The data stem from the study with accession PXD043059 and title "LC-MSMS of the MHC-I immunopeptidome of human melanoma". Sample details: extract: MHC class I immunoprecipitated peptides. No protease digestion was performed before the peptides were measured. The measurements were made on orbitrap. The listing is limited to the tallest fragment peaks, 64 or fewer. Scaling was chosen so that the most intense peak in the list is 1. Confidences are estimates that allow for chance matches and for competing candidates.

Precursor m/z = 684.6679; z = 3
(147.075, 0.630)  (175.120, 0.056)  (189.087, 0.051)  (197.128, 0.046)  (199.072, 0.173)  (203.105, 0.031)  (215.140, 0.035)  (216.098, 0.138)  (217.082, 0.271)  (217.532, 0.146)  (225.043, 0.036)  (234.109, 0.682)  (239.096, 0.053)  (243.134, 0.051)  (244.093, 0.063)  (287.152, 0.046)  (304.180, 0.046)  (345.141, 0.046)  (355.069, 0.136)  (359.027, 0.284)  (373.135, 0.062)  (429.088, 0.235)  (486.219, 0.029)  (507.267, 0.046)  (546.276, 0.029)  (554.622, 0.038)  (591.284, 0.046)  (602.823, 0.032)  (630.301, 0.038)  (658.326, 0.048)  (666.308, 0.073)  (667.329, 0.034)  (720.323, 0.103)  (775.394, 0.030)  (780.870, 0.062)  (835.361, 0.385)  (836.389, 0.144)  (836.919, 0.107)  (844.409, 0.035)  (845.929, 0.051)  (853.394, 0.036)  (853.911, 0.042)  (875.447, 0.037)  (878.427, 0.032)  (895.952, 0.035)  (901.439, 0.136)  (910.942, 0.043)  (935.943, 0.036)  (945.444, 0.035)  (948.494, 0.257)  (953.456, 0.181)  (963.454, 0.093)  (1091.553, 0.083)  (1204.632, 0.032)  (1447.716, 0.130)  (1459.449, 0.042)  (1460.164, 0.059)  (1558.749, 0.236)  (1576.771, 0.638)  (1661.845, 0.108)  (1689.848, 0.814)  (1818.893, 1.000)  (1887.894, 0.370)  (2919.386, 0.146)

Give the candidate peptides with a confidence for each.
#1 FRTGEEDKKINEELESQ (prob. 0.99)

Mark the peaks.
1818.893: b15
1689.848: b14
234.109: y2
1576.771: b13
147.075: y1
835.361: b7
1887.894: b16-H2O
217.082: y2-NH3
1558.749: b13-H2O
953.456: b16^2
216.098: y2-H2O
901.439: b15-NH3^2
1447.716: b12
1661.845: a14
836.919: b14-NH3^2
720.323: b6
963.454: b8
1091.553: b9
244.093: internal NE
373.135: internal NEE
243.134: internal EL
658.326: y11-NH3^2
304.180: b2
345.141: y3-H2O
591.284: b5
287.152: b2-NH3
945.444: b8-H2O
215.140: internal EL-CO
602.823: b10^2
1204.632: b10
546.276: b9^2
486.219: internal INEE

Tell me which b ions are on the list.
b2, b5, b6, b7, b8, b9, b10, b12, b13, b14, b15 and b16.

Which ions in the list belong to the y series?
y1 and y2.